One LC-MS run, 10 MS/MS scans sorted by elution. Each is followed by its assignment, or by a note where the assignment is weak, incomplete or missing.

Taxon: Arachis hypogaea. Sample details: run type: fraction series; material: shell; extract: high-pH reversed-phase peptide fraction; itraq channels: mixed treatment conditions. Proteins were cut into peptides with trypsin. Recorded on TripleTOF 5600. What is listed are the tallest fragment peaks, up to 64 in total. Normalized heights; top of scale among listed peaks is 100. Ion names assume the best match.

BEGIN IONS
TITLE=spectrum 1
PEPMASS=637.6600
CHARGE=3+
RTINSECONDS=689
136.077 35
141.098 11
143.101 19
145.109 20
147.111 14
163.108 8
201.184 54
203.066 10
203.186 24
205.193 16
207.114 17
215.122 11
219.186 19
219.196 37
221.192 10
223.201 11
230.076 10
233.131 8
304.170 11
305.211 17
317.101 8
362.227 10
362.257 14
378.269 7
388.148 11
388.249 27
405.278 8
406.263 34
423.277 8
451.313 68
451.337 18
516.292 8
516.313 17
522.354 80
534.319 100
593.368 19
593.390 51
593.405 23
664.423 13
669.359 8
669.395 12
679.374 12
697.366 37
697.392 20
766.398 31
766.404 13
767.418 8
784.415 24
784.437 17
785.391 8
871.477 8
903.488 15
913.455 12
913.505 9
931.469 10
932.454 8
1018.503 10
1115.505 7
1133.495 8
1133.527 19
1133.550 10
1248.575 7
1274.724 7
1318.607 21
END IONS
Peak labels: b2 534.319; y2 522.354; y1 451.313; y3 593.390; imm Y 136.077; b1 406.263; b4 784.415; b9 1318.607; b3 697.392; tag ion 305.211; b2-H2O 516.313; a5 903.488; y4 664.423; b4-H2O 766.404; a3 669.395; b5-H2O 913.455; b3-H2O 679.374; int SDNA 388.148; b6 1018.503; b5 931.469; b7 1133.550; int SD 203.066; int DN 230.076; a1 378.269
Top candidate: (itraq8)-TQYSFSDNAAAK(itraq8) - 0.99
Modifications: an iTRAQ 8-plex tag on the N-terminus and an iTRAQ 8-plex tag on K12; Elemental formula: C70[13C]14H131N21[15N]2O27; Observed mass: 1909.958 Da

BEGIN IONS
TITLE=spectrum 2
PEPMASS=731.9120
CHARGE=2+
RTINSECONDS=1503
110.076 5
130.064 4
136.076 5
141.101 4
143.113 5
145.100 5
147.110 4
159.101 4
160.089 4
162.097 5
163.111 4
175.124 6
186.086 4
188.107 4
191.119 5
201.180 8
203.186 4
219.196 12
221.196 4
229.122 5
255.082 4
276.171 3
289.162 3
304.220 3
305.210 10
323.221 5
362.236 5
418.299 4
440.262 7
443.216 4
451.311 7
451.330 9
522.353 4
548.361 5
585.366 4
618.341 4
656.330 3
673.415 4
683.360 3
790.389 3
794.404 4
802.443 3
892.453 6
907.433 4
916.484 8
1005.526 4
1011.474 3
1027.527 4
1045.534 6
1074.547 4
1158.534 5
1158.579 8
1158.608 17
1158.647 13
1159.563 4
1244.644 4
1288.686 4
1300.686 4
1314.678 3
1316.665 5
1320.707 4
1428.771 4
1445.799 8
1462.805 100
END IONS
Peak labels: y8 916.484; y9 1045.534; b1 418.299; b9 1288.686; y9-H2O 1027.527; y2 276.171; y7 802.443
Top candidate: (itraq8)-LENEIGNITR - 0.80
Observed mass: 1461.809 Da

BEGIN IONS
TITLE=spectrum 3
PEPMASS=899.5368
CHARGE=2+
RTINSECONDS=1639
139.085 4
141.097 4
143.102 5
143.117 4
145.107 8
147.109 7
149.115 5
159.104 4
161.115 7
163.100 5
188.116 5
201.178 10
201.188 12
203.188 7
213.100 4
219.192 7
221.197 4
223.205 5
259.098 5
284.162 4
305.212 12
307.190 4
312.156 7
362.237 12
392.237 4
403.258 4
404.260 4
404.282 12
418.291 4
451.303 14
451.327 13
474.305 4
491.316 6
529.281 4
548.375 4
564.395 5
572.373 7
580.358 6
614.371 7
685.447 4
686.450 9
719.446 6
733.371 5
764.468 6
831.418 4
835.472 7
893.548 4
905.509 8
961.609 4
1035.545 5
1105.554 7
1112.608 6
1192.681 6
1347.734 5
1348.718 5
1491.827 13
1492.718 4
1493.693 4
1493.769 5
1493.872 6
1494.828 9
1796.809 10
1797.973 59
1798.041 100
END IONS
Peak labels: b1 404.282; tag ion 305.212; b5 905.509; b3-H2O 572.373; y4 764.468; b2 491.316; y2 580.358; b9 1347.734
Top candidate: (itraq8)-VSVEWEAIEK(itraq8) - 0.75
Observed mass: 1797.059 Da

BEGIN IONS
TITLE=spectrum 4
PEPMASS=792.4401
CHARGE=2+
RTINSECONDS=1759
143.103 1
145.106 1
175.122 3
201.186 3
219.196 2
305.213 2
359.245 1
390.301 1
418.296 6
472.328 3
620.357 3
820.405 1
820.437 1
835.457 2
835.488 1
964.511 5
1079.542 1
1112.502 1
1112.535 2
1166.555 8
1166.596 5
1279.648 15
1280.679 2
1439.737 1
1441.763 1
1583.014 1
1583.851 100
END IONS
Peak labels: nothing assigned
Top candidate: unidentified
Observed mass: 1582.866 Da

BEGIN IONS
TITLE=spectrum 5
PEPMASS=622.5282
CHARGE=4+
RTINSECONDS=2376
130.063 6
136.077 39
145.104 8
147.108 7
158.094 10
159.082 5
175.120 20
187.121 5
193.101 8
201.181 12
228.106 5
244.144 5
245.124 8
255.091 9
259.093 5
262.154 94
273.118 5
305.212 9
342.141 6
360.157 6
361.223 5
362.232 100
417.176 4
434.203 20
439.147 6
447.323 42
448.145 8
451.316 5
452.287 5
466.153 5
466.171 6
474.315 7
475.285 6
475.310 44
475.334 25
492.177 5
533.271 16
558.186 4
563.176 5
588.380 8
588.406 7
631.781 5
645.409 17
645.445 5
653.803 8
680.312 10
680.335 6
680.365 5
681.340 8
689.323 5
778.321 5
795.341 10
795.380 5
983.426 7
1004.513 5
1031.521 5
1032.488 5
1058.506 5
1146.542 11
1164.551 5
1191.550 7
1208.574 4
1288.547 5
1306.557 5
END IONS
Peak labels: nothing assigned
Top candidate: unknown
Observed mass: 2486.084 Da

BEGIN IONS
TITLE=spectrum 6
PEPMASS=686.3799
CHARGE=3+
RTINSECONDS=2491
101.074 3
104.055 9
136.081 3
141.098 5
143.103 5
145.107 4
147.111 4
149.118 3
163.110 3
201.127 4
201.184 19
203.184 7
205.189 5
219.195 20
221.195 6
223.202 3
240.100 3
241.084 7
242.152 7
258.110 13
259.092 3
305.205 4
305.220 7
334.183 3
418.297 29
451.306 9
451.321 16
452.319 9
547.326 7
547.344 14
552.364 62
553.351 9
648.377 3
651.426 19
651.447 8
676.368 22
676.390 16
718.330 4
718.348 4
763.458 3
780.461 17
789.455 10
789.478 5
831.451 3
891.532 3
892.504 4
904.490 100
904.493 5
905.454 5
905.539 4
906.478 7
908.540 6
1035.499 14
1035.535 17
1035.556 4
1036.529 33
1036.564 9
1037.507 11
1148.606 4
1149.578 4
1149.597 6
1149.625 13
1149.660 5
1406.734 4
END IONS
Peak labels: nothing assigned
Top candidate: not identified
Observed mass: 2056.118 Da

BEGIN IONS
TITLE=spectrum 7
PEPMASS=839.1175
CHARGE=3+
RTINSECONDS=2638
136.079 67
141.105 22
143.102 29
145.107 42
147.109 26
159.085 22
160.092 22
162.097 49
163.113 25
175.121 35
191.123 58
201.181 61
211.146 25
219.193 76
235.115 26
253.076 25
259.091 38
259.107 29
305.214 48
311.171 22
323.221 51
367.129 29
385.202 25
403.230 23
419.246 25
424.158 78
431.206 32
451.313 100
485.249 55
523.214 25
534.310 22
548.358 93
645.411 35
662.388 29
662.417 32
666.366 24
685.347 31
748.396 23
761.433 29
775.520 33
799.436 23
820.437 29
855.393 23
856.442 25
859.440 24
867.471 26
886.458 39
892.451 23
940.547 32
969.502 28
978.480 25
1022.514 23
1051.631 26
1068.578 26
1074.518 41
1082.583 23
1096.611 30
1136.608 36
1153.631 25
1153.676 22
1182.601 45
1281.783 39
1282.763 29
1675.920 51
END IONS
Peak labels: nothing assigned
Top candidate: unassigned
Observed mass: 2514.331 Da

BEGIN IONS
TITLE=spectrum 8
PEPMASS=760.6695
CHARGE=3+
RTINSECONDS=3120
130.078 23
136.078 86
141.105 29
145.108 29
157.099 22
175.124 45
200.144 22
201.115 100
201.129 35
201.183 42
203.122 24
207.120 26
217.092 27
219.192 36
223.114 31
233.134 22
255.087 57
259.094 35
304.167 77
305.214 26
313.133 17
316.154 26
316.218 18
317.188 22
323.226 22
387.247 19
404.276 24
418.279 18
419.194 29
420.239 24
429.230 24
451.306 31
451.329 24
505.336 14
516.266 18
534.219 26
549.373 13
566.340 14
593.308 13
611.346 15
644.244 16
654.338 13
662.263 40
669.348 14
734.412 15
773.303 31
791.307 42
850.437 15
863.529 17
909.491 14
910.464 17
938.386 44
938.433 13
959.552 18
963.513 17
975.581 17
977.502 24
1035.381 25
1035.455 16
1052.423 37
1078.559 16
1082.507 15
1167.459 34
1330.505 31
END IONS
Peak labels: nothing assigned
Top candidate: no reliable match
Observed mass: 2278.987 Da

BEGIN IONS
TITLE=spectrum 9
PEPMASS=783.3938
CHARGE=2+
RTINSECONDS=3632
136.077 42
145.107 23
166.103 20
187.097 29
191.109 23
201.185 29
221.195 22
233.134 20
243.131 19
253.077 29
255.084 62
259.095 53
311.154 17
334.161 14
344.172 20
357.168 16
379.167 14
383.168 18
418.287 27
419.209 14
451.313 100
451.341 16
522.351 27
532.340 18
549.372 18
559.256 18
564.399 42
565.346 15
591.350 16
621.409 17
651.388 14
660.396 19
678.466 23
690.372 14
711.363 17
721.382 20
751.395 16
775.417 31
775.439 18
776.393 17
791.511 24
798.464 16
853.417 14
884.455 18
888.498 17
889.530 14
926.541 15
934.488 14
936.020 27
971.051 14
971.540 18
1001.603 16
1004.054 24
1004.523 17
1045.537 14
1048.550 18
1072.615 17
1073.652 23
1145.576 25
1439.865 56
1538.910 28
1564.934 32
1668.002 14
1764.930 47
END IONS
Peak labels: nothing assigned
Top candidate: not identified
Observed mass: 1564.773 Da

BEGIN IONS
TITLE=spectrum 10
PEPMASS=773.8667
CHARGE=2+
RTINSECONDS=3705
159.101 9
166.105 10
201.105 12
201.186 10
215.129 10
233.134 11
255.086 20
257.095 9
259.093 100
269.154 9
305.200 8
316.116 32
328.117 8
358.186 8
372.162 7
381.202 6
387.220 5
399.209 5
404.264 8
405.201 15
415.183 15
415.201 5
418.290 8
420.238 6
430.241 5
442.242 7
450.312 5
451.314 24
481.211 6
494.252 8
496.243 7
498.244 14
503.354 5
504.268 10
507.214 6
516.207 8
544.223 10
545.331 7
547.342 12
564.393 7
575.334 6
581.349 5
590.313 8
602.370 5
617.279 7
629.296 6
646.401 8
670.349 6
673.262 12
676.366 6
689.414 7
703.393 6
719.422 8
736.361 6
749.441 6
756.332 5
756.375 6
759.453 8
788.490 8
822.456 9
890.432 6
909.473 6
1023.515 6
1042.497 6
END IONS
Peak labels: nothing assigned
Top candidate: no confident match
Observed mass: 1545.719 Da